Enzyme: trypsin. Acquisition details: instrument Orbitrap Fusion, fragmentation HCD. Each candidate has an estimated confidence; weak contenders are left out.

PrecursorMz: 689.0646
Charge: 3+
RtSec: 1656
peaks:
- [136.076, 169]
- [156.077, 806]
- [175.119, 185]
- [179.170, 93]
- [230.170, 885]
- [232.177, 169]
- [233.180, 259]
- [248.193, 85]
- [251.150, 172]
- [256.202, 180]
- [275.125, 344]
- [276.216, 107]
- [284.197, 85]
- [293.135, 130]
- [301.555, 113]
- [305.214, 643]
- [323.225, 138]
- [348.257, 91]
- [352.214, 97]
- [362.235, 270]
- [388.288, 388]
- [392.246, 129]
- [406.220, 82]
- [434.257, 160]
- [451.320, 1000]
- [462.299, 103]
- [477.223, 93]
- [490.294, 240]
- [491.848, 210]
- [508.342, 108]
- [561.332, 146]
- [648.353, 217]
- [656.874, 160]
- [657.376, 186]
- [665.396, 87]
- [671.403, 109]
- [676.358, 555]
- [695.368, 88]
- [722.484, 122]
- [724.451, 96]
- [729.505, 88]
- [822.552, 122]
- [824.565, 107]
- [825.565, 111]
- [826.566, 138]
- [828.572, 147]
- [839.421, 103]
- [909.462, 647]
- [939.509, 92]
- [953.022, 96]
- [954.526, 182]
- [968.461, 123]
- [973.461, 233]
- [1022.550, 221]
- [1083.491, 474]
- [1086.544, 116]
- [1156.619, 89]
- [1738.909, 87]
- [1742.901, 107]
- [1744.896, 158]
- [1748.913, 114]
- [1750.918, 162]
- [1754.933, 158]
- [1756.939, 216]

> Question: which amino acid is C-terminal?
K = lysine.

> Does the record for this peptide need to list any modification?
Yes: a TMTpro tag on the N-terminus, a TMTpro tag on K9 and a TMTpro tag on K10.

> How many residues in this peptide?
The peptide is 10 residues long.

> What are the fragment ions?
451.320	y1
491.848	y3 2+
362.235	b1
490.294	b2
561.332	b3
676.358	b4
839.421	b5
968.461	b6
1083.491	b7
462.299	a2
136.076	imm(Y)
305.214	tag ion

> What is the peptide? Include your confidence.
(tmtpro)-GQADYEDVK(tmtpro)K(tmtpro)
Confidence: 99%

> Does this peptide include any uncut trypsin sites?
No cut occurred after K9, so the count is 1.

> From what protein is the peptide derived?
Homeobox protein cut-like 1 (Cux1, P53565), residues 356 to 365 (other genes whose proteins hold it: 2).

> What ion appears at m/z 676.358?
Identity of m/z 676.358: b4 - the first 4 residues (GQAD), charge 1+.

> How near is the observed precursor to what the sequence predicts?
The calculated m/z comes out at 689.0630, for an error of +2.3 ppm.